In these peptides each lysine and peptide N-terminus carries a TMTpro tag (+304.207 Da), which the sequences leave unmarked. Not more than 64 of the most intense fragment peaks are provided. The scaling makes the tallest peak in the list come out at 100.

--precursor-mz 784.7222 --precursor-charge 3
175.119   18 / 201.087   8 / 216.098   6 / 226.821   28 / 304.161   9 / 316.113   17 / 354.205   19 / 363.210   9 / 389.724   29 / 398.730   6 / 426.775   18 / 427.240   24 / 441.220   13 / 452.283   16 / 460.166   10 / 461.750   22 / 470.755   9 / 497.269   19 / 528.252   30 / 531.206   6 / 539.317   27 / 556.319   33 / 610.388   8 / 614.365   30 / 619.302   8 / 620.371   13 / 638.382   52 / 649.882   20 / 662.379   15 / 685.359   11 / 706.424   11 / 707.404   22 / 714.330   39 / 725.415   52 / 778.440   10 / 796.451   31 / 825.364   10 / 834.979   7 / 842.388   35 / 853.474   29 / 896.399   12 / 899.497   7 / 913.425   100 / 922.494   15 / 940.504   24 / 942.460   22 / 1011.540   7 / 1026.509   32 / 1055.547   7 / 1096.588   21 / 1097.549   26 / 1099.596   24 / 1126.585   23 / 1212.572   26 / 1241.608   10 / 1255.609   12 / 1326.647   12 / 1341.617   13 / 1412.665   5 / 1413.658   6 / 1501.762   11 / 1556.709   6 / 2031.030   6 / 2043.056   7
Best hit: FSVSAGSAEDAIAQWSHER
Reliability: 99%
Alternatives: none
Modifications: only the fixed ones; Chemical formula: C96[13C]7H155N27[15N]2O34; Theoretical neutral mass: 2351.1467 Da; Mass error: -0.8 ppm; Matched intensity: 61%; Cleavages seen: 18 of 18; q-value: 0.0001; Species: Bdellovibrio bacteriovorus; Neutral mass: 2351.145 Da; Order taken from the database: none
Matched peaks: 175.119 y1, 201.087 AE internal, 216.098 SAG internal, 304.161 y2, 316.113 AED internal, 441.220 y3, 452.283 b1, 528.252 y4, 539.317 b2, 610.388 a3, 620.371 b3-H2O, 638.382 b3, 707.404 b4-H2O, 714.330 y5, 725.415 b4, 778.440 b5-H2O, 796.451 b5, 825.364 y6-NH3, 842.388 y6, 853.474 b6, 896.399 y7-NH3, 913.425 y7, 922.494 b7-H2O, 940.504 b7, 1011.540 b8, 1026.509 y8, 1097.549 y9, 1212.572 y10, 1255.609 b10, 1326.647 b11, 1341.617 y11, 1412.665 y12, 1413.658 y12 iso1, 1556.709 y14

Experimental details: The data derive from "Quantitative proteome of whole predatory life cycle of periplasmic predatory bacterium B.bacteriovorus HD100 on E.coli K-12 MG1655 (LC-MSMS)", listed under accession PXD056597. Species: Bdellovibrio bacteriovorus HD100. The sample: strain: HD100 and K-12 MG1655; material: cell pellet; genotype: wild type; medium: Ca/HEPES buffer. Proteins were cut into peptides with trypsin. The instrument in this experiment was Orbitrap Fusion Lumos.